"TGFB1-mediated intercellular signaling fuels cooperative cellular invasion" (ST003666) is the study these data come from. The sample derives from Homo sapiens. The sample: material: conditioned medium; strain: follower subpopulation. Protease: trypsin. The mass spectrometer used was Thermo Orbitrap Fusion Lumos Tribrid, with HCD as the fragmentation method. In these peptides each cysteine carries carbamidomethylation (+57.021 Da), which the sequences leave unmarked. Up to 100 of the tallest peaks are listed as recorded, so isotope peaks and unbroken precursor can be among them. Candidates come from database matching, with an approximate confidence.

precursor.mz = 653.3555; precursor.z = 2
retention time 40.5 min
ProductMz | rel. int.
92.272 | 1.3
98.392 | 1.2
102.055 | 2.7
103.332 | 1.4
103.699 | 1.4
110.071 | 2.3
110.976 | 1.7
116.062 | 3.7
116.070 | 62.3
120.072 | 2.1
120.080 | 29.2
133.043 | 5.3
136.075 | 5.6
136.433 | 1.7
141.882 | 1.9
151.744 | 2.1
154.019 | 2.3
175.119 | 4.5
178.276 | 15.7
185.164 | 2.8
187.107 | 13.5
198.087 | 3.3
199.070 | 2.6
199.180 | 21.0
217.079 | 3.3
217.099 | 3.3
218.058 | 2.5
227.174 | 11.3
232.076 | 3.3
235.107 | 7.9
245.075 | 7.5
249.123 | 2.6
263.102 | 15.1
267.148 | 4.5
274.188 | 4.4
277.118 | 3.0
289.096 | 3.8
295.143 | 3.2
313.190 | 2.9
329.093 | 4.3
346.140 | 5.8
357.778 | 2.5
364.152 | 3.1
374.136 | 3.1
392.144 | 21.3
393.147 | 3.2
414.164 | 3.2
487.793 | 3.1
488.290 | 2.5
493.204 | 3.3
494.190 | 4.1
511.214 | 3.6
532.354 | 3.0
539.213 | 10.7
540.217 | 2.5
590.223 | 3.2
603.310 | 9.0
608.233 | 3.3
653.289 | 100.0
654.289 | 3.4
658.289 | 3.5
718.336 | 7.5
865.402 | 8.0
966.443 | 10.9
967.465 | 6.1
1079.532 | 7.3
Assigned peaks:
y1 +R: 175.119
y2 +V: 274.188
y5 +EAE: 603.310
y6 +D: 718.336
y7 +F: 865.402
y8 +T: 966.443
y9 +L: 1079.532
b2 +LL: 227.174
a2: 199.180
int. TFD-H2O: 346.140
int. TFD: 364.152
int. FDE-H2O: 374.136
int. FDE: 392.144
imm. E: 102.055
imm. F: 120.080
int. FDE 13C: 393.147
Candidate: LLLTFDEAEVR, 99%
Modifications: none
Precursor mass error: -0.9 ppm
Source protein: Vinculin (VCL, P18206)
Location: 122-132
Taxon: Homo sapiens
Observed mass: 1304.696 Da